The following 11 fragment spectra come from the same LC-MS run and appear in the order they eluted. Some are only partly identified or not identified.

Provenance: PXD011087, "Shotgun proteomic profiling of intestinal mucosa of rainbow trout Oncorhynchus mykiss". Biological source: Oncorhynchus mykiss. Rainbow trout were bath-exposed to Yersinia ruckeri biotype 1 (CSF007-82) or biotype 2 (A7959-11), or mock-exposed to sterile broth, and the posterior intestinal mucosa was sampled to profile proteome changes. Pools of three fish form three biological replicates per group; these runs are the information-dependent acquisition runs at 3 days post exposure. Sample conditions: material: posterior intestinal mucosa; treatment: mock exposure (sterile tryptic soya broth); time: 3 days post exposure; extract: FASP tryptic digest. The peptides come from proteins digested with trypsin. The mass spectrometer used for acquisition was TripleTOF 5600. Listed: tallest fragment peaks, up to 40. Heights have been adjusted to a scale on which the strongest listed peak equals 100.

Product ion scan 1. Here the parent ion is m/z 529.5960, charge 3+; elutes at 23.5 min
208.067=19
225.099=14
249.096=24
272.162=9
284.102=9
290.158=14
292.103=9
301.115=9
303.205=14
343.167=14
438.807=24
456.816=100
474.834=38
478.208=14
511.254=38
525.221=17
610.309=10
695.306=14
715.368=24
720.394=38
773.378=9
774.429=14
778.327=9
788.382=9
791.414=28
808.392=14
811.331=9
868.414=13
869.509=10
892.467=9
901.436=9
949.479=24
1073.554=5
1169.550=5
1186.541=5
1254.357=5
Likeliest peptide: SHGQDLGTAGSC[Carbamidomethyl]LRK (prob. 0.90)
Interpreted peaks:
208.067=19 (?)
225.099=14 (b2)
249.096=24 (?)
272.162=9 (internal LGT)
284.102=9 (?)
290.158=14 (?)
292.103=9 (?)
301.115=9 (internal GQD)
303.205=14 (?)
343.167=14 (?)
438.807=24 (?)
456.816=100 (?)
474.834=38 (?)
478.208=14 (?)
511.254=38 (?)
525.221=17 (?)
610.309=10 (?)
695.306=14 (b7)
715.368=24 (?)
720.394=38 (y6)
773.378=9 (?)
774.429=14 (?)
778.327=9 (?)
788.382=9 (?)
791.414=28 (y7)
808.392=14 (?)
811.331=9 (?)
868.414=13 (?)
869.509=10 (?)
892.467=9 (y8)
901.436=9 (?)
949.479=24 (y9)
1073.554=5 (?)
1169.550=5 (?)
1186.541=5 (?)
1254.357=5 (?)

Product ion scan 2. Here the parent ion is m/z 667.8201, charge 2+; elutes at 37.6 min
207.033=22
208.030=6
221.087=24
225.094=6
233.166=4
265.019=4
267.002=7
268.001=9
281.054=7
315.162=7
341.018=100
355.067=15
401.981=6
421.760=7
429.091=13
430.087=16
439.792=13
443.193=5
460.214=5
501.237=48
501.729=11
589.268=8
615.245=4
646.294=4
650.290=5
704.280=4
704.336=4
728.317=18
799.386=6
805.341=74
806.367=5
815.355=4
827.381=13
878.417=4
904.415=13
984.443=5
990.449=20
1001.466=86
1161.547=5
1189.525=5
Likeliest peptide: YGIPVTDENGNR (prob. 0.90)
Interpreted peaks:
207.033=22 (?)
208.030=6 (?)
221.087=24 (?)
225.094=6 (?)
233.166=4 (?)
265.019=4 (?)
267.002=7 (?)
268.001=9 (?)
281.054=7 (?)
315.162=7 (?)
341.018=100 (?)
355.067=15 (?)
401.981=6 (?)
421.760=7 (?)
429.091=13 (?)
430.087=16 (?)
439.792=13 (?)
443.193=5 (?)
460.214=5 (?)
501.237=48 (y9++)
501.729=11 (?)
589.268=8 (y5)
615.245=4 (?)
646.294=4 (?)
650.290=5 (?)
704.280=4 (?)
704.336=4 (?)
728.317=18 (?)
799.386=6 (?)
805.341=74 (y7)
806.367=5 (?)
815.355=4 (?)
827.381=13 (?)
878.417=4 (?)
904.415=13 (y8)
984.443=5 (y9-NH3)
990.449=20 (?)
1001.466=86 (y9)
1161.547=5 (?)
1189.525=5 (?)

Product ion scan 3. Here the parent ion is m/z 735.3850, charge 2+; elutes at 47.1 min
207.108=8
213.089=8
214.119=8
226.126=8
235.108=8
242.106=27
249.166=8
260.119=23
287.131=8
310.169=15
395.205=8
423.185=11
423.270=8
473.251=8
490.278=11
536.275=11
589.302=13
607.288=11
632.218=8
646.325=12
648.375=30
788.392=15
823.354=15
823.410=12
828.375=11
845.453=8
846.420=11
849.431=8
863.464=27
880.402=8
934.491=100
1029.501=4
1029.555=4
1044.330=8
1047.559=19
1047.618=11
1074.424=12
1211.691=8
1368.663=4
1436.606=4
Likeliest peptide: TSAYLAQSPQLYK (prob. 0.90)
Interpreted peaks:
207.108=8 (?)
213.089=8 (?)
214.119=8 (?)
226.126=8 (?)
235.108=8 (internal AY)
242.106=27 (?)
249.166=8 (?)
260.119=23 (b3)
287.131=8 (?)
310.169=15 (?)
395.205=8 (?)
423.185=11 (b4)
423.270=8 (?)
473.251=8 (?)
490.278=11 (?)
536.275=11 (b5)
589.302=13 (b6-H2O)
607.288=11 (?)
632.218=8 (?)
646.325=12 (?)
648.375=30 (y5)
788.392=15 (?)
823.354=15 (?)
823.410=12 (?)
828.375=11 (?)
845.453=8 (y7-H2O)
846.420=11 (y7-NH3)
849.431=8 (?)
863.464=27 (y7)
880.402=8 (?)
934.491=100 (y8)
1029.501=4 (b10-H2O)
1029.555=4 (y9-H2O)
1044.330=8 (?)
1047.559=19 (?)
1047.618=11 (?)
1074.424=12 (?)
1211.691=8 (?)
1368.663=4 (?)
1436.606=4 (?)

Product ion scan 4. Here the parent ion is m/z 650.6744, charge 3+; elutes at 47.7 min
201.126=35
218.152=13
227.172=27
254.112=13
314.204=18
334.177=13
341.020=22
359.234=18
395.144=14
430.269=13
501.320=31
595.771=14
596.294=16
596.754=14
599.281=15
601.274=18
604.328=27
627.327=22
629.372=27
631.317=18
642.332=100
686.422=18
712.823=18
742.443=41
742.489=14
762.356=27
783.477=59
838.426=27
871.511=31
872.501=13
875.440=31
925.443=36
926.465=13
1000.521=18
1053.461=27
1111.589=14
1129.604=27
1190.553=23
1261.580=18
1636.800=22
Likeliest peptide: TVLIVYAHQSGGSFNSAAK (prob. 0.90)
Interpreted peaks:
201.126=35 (b2)
218.152=13 (y2)
227.172=27 (?)
254.112=13 (?)
314.204=18 (b3)
334.177=13 (?)
341.020=22 (?)
359.234=18 (?)
395.144=14 (?)
430.269=13 (?)
501.320=31 (?)
595.771=14 (y12++)
596.294=16 (?)
596.754=14 (?)
599.281=15 (?)
601.274=18 (?)
604.328=27 (?)
627.327=22 (?)
629.372=27 (?)
631.317=18 (?)
642.332=100 (?)
686.422=18 (?)
712.823=18 (y14++)
742.443=41 (b7-H2O)
742.489=14 (?)
762.356=27 (y15++)
783.477=59 (?)
838.426=27 (?)
871.511=31 (?)
872.501=13 (?)
875.440=31 (y17++)
925.443=36 (y10)
926.465=13 (?)
1000.521=18 (?)
1053.461=27 (?)
1111.589=14 (?)
1129.604=27 (?)
1190.553=23 (y12)
1261.580=18 (y13)
1636.800=22 (y16)

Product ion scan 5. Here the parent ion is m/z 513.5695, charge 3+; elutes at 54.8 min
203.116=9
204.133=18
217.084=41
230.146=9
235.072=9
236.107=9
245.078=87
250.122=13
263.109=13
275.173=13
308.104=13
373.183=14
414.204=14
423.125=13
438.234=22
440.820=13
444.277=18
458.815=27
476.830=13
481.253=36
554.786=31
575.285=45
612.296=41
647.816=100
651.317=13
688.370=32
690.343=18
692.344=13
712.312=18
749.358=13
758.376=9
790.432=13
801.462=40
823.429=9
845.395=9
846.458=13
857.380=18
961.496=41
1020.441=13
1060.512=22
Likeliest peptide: DEADFC[Carbamidomethyl]IIHYAGK (prob. 0.99)
Interpreted peaks:
203.116=9 (?)
204.133=18 (y2)
217.084=41 (a2)
230.146=9 (?)
235.072=9 (?)
236.107=9 (?)
245.078=87 (b2)
250.122=13 (?)
263.109=13 (?)
275.173=13 (y3)
308.104=13 (internal FC[Carbamidomethyl])
373.183=14 (?)
414.204=14 (?)
423.125=13 (?)
438.234=22 (y4)
440.820=13 (?)
444.277=18 (?)
458.815=27 (?)
476.830=13 (?)
481.253=36 (y8++)
554.786=31 (y9++)
575.285=45 (y5)
612.296=41 (y10++)
647.816=100 (y11++)
651.317=13 (?)
688.370=32 (y6)
690.343=18 (?)
692.344=13 (?)
712.312=18 (?)
749.358=13 (?)
758.376=9 (?)
790.432=13 (?)
801.462=40 (y7)
823.429=9 (?)
845.395=9 (?)
846.458=13 (?)
857.380=18 (?)
961.496=41 (y8)
1020.441=13 (?)
1060.512=22 (?)

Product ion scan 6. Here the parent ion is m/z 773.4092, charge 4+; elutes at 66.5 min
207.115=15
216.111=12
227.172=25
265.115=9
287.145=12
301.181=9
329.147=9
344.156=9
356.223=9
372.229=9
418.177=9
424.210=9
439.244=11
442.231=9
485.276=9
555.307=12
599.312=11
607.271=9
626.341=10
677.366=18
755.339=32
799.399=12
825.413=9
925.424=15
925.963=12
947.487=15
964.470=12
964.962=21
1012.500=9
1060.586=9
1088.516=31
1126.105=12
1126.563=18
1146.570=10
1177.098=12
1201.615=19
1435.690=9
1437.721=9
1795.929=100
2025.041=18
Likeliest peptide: LLEAQIATGGIIDPEESHRLPVEVAYNR (prob. 0.90)
Interpreted peaks:
207.115=15 (?)
216.111=12 (?)
227.172=25 (b2)
265.115=9 (?)
287.145=12 (?)
301.181=9 (?)
329.147=9 (?)
344.156=9 (?)
356.223=9 (b3)
372.229=9 (?)
418.177=9 (?)
424.210=9 (?)
439.244=11 (?)
442.231=9 (?)
485.276=9 (?)
555.307=12 (b5)
599.312=11 (y15+++)
607.271=9 (?)
626.341=10 (?)
677.366=18 (y11++)
755.339=32 (?)
799.399=12 (?)
825.413=9 (?)
925.424=15 (?)
925.963=12 (?)
947.487=15 (y8)
964.470=12 (?)
964.962=21 (?)
1012.500=9 (y17++)
1060.586=9 (y9)
1088.516=31 (?)
1126.105=12 (?)
1126.563=18 (?)
1146.570=10 (?)
1177.098=12 (?)
1201.615=19 (?)
1435.690=9 (?)
1437.721=9 (?)
1795.929=100 (y15)
2025.041=18 (?)

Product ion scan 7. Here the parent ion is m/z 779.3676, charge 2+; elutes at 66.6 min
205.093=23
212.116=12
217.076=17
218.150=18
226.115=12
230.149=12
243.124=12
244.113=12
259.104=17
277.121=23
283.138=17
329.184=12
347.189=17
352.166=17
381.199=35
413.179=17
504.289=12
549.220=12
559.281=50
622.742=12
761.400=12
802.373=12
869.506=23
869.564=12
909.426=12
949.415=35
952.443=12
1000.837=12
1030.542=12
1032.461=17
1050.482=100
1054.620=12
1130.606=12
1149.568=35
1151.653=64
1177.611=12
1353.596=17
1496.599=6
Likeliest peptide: GFGFVTFENPEDAK (prob. 0.50); GFGFVTFENPDEAK (prob. 0.30)
Different peptides fit this precursor.
Interpreted peaks for the leading candidate:
205.093=23 (?)
212.116=12 (?)
217.076=17 (?)
218.150=18 (y2)
226.115=12 (?)
230.149=12 (?)
243.124=12 (?)
244.113=12 (b3-H2O)
259.104=17 (?)
277.121=23 (?)
283.138=17 (?)
329.184=12 (?)
347.189=17 (?)
352.166=17 (internal FGF)
381.199=35 (?)
413.179=17 (?)
504.289=12 (?)
549.220=12 (?)
559.281=50 (y5)
622.742=12 (?)
761.400=12 (?)
802.373=12 (y7)
869.506=23 (?)
869.564=12 (?)
909.426=12 (?)
949.415=35 (y8)
952.443=12 (?)
1000.837=12 (?)
1030.542=12 (?)
1032.461=17 (y9-H2O)
1050.482=100 (y9)
1054.620=12 (?)
1130.606=12 (?)
1149.568=35 (y10)
1151.653=64 (?)
1177.611=12 (?)
1353.596=17 (?)
1496.599=6 (?)

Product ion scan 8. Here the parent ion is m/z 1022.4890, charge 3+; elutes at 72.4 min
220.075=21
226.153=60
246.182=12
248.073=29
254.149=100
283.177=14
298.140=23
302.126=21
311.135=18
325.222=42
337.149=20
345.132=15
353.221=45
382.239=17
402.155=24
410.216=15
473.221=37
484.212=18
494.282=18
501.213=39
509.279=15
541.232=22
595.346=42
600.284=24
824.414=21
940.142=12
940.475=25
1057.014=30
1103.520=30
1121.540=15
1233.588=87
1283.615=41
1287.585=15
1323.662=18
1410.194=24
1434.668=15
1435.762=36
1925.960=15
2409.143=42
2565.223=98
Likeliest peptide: C[Carbamidomethyl]SPGVVGPAEADIDFDIIRNDNDTFTVK (prob. 0.90)
Interpreted peaks:
220.075=21 (a2)
226.153=60 (?)
246.182=12 (y2)
248.073=29 (b2)
254.149=100 (internal PGV)
283.177=14 (?)
298.140=23 (internal PAE)
302.126=21 (?)
311.135=18 (?)
325.222=42 (?)
337.149=20 (?)
345.132=15 (?)
353.221=45 (internal PGVV)
382.239=17 (?)
402.155=24 (?)
410.216=15 (?)
473.221=37 (a5)
484.212=18 (?)
494.282=18 (?)
501.213=39 (b5)
509.279=15 (?)
541.232=22 (?)
595.346=42 (y5)
600.284=24 (b6)
824.414=21 (y7)
940.142=12 (y26+++)
940.475=25 (y26+++ isotope)
1057.014=30 (?)
1103.520=30 (?)
1121.540=15 (b21++)
1233.588=87 (y22++)
1283.615=41 (?)
1287.585=15 (?)
1323.662=18 (y24-H2O++)
1410.194=24 (?)
1434.668=15 (?)
1435.762=36 (y12)
1925.960=15 (y16)
2409.143=42 (y21)
2565.223=98 (y23)

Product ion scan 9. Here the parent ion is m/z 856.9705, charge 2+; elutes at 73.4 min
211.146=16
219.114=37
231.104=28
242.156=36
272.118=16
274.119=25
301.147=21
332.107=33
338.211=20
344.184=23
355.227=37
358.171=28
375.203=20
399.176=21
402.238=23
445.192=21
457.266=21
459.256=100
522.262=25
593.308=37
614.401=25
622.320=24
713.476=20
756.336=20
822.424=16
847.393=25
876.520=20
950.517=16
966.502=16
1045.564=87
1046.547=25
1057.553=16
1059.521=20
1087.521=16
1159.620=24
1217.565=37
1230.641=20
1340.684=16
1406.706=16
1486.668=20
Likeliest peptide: QLLQANPILEAFGNGK (prob. 0.90)
Interpreted peaks:
211.146=16 (?)
219.114=37 (?)
231.104=28 (?)
242.156=36 (?)
272.118=16 (?)
274.119=25 (?)
301.147=21 (y3-NH3)
332.107=33 (?)
338.211=20 (b3-NH3)
344.184=23 (?)
355.227=37 (b3)
358.171=28 (y4-NH3)
375.203=20 (y4)
399.176=21 (?)
402.238=23 (?)
445.192=21 (?)
457.266=21 (?)
459.256=100 (?)
522.262=25 (y5)
593.308=37 (y6)
614.401=25 (?)
622.320=24 (?)
713.476=20 (?)
756.336=20 (?)
822.424=16 (?)
847.393=25 (?)
876.520=20 (?)
950.517=16 (?)
966.502=16 (?)
1045.564=87 (y10)
1046.547=25 (?)
1057.553=16 (?)
1059.521=20 (?)
1087.521=16 (?)
1159.620=24 (y11)
1217.565=37 (?)
1230.641=20 (y12)
1340.684=16 (y13-H2O)
1406.706=16 (?)
1486.668=20 (?)

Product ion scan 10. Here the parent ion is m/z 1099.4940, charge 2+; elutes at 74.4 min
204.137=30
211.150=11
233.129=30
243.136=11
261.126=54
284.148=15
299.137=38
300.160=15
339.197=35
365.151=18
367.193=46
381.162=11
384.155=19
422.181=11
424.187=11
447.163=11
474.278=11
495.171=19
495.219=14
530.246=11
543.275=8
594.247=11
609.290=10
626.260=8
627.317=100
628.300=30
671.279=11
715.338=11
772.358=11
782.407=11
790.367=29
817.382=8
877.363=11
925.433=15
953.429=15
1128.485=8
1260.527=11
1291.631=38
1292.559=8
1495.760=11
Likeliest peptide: YYGMGMGFPLQYYPYYGK (prob. 0.90)
Interpreted peaks:
204.137=30 (y2)
211.150=11 (?)
233.129=30 (?)
243.136=11 (?)
261.126=54 (?)
284.148=15 (?)
299.137=38 (a2)
300.160=15 (?)
339.197=35 (?)
365.151=18 (?)
367.193=46 (y3)
381.162=11 (?)
384.155=19 (b3)
422.181=11 (?)
424.187=11 (internal YYP)
447.163=11 (?)
474.278=11 (?)
495.171=19 (?)
495.219=14 (?)
530.246=11 (?)
543.275=8 (?)
594.247=11 (?)
609.290=10 (?)
626.260=8 (?)
627.317=100 (y5)
628.300=30 (?)
671.279=11 (?)
715.338=11 (?)
772.358=11 (?)
782.407=11 (?)
790.367=29 (y6)
817.382=8 (?)
877.363=11 (?)
925.433=15 (?)
953.429=15 (y7)
1128.485=8 (?)
1260.527=11 (?)
1291.631=38 (y10)
1292.559=8 (?)
1495.760=11 (?)

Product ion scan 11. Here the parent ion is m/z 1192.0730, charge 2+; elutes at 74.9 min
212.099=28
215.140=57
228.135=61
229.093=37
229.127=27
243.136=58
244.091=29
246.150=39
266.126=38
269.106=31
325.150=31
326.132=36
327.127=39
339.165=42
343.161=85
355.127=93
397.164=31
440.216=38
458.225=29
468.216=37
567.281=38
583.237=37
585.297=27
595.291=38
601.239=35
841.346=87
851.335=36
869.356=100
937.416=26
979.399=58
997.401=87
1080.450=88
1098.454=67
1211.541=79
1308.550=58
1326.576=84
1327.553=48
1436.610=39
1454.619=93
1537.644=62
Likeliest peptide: EENLDMHQTLDQTLLELNNL (prob. 0.90)
Interpreted peaks:
212.099=28 (?)
215.140=57 (internal TL)
228.135=61 (y2-H2O)
229.093=37 (internal NN)
229.127=27 (?)
243.136=58 (internal LE)
244.091=29 (?)
246.150=39 (?)
266.126=38 (internal HQ)
269.106=31 (internal MH)
325.150=31 (?)
326.132=36 (?)
327.127=39 (?)
339.165=42 (?)
343.161=85 (y3-NH3)
355.127=93 (b3-H2O)
397.164=31 (internal MHQ)
440.216=38 (?)
458.225=29 (internal QTLD)
468.216=37 (b4-H2O)
567.281=38 (?)
583.237=37 (b5-H2O)
585.297=27 (y5-NH3)
595.291=38 (?)
601.239=35 (b5)
841.346=87 (?)
851.335=36 (b7-H2O)
869.356=100 (b7)
937.416=26 (?)
979.399=58 (b8-H2O)
997.401=87 (b8)
1080.450=88 (b9-H2O)
1098.454=67 (b9)
1211.541=79 (b10)
1308.550=58 (b11-H2O)
1326.576=84 (b11)
1327.553=48 (?)
1436.610=39 (b12-H2O)
1454.619=93 (b12)
1537.644=62 (b13-H2O)